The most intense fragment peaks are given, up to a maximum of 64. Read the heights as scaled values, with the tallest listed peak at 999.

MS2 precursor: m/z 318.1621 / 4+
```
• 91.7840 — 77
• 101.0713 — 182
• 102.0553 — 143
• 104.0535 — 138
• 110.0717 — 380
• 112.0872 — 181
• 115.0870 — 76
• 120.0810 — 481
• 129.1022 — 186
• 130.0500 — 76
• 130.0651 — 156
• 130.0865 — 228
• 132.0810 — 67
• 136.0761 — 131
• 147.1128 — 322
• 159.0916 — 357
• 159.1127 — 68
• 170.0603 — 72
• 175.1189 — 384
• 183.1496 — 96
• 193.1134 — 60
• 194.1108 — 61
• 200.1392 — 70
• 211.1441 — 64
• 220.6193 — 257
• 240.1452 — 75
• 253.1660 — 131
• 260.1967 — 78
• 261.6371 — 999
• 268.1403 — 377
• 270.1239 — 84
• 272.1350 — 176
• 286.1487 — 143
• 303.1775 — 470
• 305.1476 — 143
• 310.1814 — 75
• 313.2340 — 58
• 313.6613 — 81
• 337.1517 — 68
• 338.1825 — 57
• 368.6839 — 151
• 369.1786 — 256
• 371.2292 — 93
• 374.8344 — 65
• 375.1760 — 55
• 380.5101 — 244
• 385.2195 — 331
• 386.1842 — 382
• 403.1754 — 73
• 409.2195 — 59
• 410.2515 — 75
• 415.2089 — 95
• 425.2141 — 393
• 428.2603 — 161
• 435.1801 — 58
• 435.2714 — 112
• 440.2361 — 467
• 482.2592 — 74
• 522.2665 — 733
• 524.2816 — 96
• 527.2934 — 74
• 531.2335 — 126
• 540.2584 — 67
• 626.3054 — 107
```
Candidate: IRDMQWHQR - secure, 99%
Modifications: none
Cleavages seen: 6 of 8
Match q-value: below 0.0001
Protein: Beta-crystallin B2 (Crybb2, P62696)
Position in protein: 190-198
Precursor neutral mass: 1268.619 Da
Order taken from the database: R2-D3, M4-Q5
Peak assignments:
175.12	y1
303.18	y2
440.24	y3
220.62	y3²⁺
313.66	y4²⁺
386.18	y8³⁺
385.22	b3
193.11	b3²⁺
286.15	y2-NH3
305.15	y4-NH3²⁺
369.18	y5-NH3²⁺
253.17	b2-NH3
403.18	int(RDM)
531.23	int(RDMQ)
101.07	Imm-Q
104.05	Imm-M
110.07	Imm-H
112.09	Imm-R-NH3
159.09	Imm-W

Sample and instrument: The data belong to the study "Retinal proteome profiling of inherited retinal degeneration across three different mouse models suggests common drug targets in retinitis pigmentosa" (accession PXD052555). The sample under study is from Mus musculus. Experimental condition: material: retina; genotype: wild type; health: healthy; time: postnatal day 38; setting: dark rearing to postnatal day 28, then cyclic light rearing for 9 days; sex: male. Proteins were cut into peptides with trypsin. Data were collected with HCD fragmentation on Q Exactive.